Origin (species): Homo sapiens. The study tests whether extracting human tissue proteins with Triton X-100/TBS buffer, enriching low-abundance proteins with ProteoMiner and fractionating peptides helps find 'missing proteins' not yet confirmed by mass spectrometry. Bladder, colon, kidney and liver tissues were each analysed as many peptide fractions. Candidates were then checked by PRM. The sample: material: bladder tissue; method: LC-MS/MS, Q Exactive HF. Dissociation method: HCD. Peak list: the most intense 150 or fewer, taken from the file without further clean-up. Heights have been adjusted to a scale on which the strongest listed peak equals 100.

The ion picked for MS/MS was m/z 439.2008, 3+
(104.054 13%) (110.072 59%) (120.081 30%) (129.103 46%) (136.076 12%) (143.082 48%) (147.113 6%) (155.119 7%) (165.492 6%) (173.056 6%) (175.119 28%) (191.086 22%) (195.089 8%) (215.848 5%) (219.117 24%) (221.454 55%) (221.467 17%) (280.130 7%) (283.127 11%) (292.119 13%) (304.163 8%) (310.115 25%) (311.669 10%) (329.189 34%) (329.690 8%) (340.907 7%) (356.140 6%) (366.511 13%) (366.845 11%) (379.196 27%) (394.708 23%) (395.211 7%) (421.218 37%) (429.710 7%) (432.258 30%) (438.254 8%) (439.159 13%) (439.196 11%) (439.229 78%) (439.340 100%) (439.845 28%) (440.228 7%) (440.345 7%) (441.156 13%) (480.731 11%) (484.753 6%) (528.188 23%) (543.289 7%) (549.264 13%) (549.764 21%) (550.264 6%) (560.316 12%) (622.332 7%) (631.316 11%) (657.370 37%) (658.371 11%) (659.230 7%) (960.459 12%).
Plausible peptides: {"SMHGDMPQKER": "almost certain"}
Mods: none
Calculated mass: 1314.5809 Da
Share of listed intensity explained: 40%
Source protein: Eukaryotic initiation factor 4A-III (EIF4A3, P38919)
Residues: 306-316
Protein's organism: Homo sapiens
Observed mass: 1314.581 Da
Residues the ladder does not order: S1-M2, G4-D5
Annotation: 110.07 -> imm. H | 657.37 -> y5 | 329.19 -> y5 2+ | 432.26 -> y3 | 175.12 -> y1 | 310.12 -> int HGD | 528.19 -> b5 | 394.71 -> y6 2+ | 191.09 -> a2 | 366.51 -> y9 3+ | 104.05 -> imm. M | 441.16 -> int MHGD | 549.26 -> y9 2+ | 960.46 -> y8 | 560.32 -> y4 | 480.73 -> y8 2+ | 658.37 -> y5 isotope | 366.85 -> y9 3+ isotope | 195.09 -> int HG | 329.69 -> y5 2+ isotope | 304.16 -> y2 | 543.29 -> y4-NH3 | 659.23 -> b6 | 395.21 -> y6 2+ isotope | 356.14 -> b3 | 173.06 -> int GD